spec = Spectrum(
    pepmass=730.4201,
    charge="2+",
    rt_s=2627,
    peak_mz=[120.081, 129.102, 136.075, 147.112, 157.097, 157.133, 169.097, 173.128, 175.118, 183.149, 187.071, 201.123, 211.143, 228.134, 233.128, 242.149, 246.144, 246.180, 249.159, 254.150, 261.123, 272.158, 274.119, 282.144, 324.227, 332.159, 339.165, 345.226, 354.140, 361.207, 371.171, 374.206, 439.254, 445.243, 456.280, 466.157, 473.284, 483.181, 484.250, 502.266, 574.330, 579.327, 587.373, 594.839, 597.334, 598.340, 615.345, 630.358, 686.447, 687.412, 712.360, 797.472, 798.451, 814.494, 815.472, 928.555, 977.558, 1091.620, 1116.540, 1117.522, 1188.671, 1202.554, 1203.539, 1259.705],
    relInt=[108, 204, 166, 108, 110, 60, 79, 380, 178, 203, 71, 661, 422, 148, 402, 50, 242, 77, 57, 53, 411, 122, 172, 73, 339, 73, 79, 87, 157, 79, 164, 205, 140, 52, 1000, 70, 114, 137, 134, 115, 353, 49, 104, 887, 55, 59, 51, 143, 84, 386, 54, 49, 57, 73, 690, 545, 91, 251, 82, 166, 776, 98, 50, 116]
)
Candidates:
  SLAPYLQLTQAVR	99%
Modified residues: none
Formula: C66H110N18O19
Theoretical neutral mass: 1458.8195 Da
Error: +4.2 ppm
Cleavages seen: 10 of 12
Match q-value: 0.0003
Measured neutral mass: 1458.826 Da
Fragment matches: 175.118 -> y1; 345.226 -> y3; 473.284 -> y4; 574.330 -> y5; 687.412 -> y6; 815.472 -> y7; 928.555 -> y8; 1091.620 -> y9; 1188.671 -> y10; 594.839 -> y10++; 1259.705 -> y11; 630.358 -> y11++; 201.123 -> b2; 272.158 -> b3; 798.451 -> y7-NH3; 254.150 -> b3-H2O; 173.128 -> a2; 169.097 -> int(AP); 233.128 -> int(PY-CO); 242.149 -> int(LQ); 261.123 -> int(PY); 332.159 -> int(APY); 374.206 -> int(PYL); 445.243 -> int(LAPY); 456.280 -> int(LQLT); 502.266 -> int(PYLQ); 615.345 -> int(PYLQL); 136.075 -> imm Y

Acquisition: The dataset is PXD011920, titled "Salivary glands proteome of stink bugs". The sample: material: salivary glands (mature females); extract: soluble protein, trypsin digest. The protein sample was treated with trypsin for digestion. Instrument for these spectra: Q Exactive Plus.